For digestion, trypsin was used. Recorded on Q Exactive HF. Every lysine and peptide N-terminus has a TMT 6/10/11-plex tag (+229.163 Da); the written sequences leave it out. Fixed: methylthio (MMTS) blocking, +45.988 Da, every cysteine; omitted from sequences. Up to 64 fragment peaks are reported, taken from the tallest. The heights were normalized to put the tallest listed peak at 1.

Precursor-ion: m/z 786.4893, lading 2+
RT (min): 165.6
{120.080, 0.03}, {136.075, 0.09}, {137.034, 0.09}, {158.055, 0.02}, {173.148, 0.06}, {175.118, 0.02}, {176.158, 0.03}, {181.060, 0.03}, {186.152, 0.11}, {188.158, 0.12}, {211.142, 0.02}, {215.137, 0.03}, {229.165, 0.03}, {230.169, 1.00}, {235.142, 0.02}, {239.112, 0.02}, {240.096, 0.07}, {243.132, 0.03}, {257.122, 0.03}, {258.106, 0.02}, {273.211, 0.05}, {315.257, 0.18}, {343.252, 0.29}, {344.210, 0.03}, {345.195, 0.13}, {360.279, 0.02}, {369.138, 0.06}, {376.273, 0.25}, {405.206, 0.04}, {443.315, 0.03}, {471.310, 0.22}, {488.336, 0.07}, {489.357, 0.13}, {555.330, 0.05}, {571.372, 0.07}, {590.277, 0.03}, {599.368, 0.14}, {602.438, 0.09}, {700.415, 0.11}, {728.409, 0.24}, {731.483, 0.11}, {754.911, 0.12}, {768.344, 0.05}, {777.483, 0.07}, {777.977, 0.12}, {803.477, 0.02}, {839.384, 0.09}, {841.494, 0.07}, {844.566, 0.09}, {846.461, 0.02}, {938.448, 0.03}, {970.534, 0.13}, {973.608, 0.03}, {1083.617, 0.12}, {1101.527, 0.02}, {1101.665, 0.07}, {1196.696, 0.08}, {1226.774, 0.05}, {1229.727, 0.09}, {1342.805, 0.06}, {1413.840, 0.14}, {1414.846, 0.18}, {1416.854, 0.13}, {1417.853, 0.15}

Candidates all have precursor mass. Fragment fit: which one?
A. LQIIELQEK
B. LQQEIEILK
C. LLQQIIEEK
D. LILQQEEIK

B. For the b and y ions, the match counts are 6 for A, 16 for B, 4 for C and 6 for D.

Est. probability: 99%
Fragment assignments:
376.273 y1
489.357 y2
602.438 y3
731.483 y4
844.566 y5
973.608 y6
1101.665 y7
1229.727 y8
343.252 b1
471.310 b2
599.368 b3
728.409 b4
841.494 b5
970.534 b6
1083.617 b7
1196.696 b8
315.257 a1
443.315 a2
571.372 a3
700.415 a4
777.483 p-H2O++
777.977 p-NH3++
215.137 internal-EI-CO
240.096 internal-QE-H2O
243.132 internal-EI
257.122 internal-QQ
258.106 internal-QE
230.169 intact tag